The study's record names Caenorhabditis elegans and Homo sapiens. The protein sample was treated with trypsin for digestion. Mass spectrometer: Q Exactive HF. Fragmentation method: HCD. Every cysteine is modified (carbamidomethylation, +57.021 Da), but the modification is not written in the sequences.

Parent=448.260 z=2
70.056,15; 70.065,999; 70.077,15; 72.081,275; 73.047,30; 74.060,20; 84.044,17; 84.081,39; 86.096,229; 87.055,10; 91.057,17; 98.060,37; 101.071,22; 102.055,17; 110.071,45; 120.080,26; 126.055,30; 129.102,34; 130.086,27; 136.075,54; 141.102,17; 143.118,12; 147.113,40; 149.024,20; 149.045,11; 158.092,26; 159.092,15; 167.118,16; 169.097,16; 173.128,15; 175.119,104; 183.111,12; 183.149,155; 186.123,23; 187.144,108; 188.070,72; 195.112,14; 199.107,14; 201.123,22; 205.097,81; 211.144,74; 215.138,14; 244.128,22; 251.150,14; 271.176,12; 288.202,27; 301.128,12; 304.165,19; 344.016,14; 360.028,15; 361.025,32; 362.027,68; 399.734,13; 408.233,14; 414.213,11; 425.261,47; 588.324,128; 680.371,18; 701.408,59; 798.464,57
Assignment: PPLYHLR 0.99
Elemental formula: C43H66N12O9
Bonds covered: 6 of 6
Protein match: Metaxin-3 (MTX3, Q5HYI7)
Protein positions: 157-163
Neutral mass: 894.505 Da
Termini: one end was not made by the enzyme
Stretches of unproven order: none
Peak assignments: 70.065 immonium P | 86.096 immonium L/I | 110.071 immonium H | 136.075 immonium Y | 158.092 y1-NH3 | 167.118 a2 | 175.119 y1 | 183.149 internal-PL-CO | 195.112 b2 | 211.144 internal-PL | 251.150 internal-HL | 271.176 y2-NH3 | 288.202 y2 | 301.128 internal-YH | 399.734 y6^2 | 408.233 y3-NH3 | 414.213 internal-LYH | 425.261 y3 | 588.324 y4 | 701.408 y5 | 798.464 y6